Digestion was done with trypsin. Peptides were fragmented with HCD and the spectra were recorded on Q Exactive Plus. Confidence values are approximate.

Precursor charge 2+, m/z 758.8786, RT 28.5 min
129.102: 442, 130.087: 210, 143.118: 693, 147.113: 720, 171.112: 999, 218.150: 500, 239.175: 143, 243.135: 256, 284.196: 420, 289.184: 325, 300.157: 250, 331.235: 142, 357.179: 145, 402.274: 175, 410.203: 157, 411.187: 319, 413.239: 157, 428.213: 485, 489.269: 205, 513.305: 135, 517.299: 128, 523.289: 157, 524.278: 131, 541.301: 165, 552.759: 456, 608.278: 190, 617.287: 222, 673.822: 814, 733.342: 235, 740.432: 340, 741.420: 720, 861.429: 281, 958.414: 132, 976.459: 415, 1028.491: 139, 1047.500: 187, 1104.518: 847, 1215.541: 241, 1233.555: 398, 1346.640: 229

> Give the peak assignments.
129.102 = y1-H2O | 130.087 = y1-NH3 | 143.118 = a2 | 147.113 = y1 | 171.112 = b2 | 218.150 = y2 | 243.135 = internal LE | 284.196 = b3 | 289.184 = y3 | 300.157 = internal LEG | 413.239 = b4 | 489.269 = y5 | 513.305 = a6 | 523.289 = b6-H2O | 541.301 = b6 | 552.759 = y11(2+) | 608.278 = y12-H2O(2+) | 617.287 = y12(2+) | 673.822 = y13(2+) | 733.342 = y7 | 861.429 = y8 | 976.459 = y9 | 1028.491 = b10 | 1047.500 = y10 | 1104.518 = y11 | 1215.541 = y12-H2O | 1233.555 = y12 | 1346.640 = y13

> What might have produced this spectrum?
AVLEGAN(deam)KEDAEAAK (high)

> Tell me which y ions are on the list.
y1, y2, y3, y5, y7, y8, y9, y10, y11, y12 and y13.

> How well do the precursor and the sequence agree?
theoretical_mz=758.8781; error=+0.6 ppm.